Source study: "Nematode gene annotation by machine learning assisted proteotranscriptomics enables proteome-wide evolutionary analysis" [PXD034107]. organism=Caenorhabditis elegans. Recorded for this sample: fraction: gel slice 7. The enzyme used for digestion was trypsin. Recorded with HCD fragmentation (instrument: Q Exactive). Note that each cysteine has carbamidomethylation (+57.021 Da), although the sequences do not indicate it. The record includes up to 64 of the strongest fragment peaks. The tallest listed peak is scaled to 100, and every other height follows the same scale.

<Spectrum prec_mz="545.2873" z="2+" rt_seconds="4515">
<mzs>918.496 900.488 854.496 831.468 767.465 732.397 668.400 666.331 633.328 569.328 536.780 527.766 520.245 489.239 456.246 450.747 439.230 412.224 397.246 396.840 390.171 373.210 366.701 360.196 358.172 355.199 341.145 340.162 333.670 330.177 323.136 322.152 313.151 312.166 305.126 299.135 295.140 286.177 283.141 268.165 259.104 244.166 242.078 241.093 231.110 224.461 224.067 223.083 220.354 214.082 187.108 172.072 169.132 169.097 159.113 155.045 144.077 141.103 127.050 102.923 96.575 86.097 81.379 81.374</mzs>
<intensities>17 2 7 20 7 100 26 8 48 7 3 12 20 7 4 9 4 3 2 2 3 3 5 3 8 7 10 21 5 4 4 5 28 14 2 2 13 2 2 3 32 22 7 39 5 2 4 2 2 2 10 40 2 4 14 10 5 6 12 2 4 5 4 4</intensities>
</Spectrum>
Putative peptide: GNSVVIM[Oxidation]EPK
Confidence in the match: almost certain
Lower-ranked matches: n/a
PTMs: oxidation on M7
Calculated monoisotopic mass: 1088.5536 Da
Precursor error: +5.9 ppm
Protein: Probable small nuclear ribonucleoprotein G (snr-7, Q9N4G9)
Taxon: Caenorhabditis elegans
Observed mass: 1088.560 Da
Order taken from the database: G1-N2, P9-K10
Assignments:
mz,ion
244.166,y2
373.210,y3
520.245,y4
633.328,y5
732.397,y6
366.701,y6++
831.468,y7
918.496,y8
172.072,b2
259.104,b3
358.172,b4
355.199,y3-H2O
456.246,y4-CH4SO
569.328,y5-CH4SO
668.400,y6-CH4SO
767.465,y7-CH4SO
854.496,y8-CH4SO
900.488,y8-H2O
450.747,y8-H2O++
155.045,b2-NH3
241.093,b3-H2O
242.078,b3-NH3
340.162,b4-H2O
341.145,b4-NH3
439.230,b5-H2O
144.077,a2
231.110,a3
330.177,a4
159.113,internal-SV-CO
169.097,internal-SV-H2O
187.108,internal-SV
268.165,internal-SVV-H2O
286.177,internal-SVV
360.196,internal-VIM[Oxidation]
390.171,internal-IM[Oxidation]E
489.239,internal-VIM[Oxidation]E
86.097,immonium L/I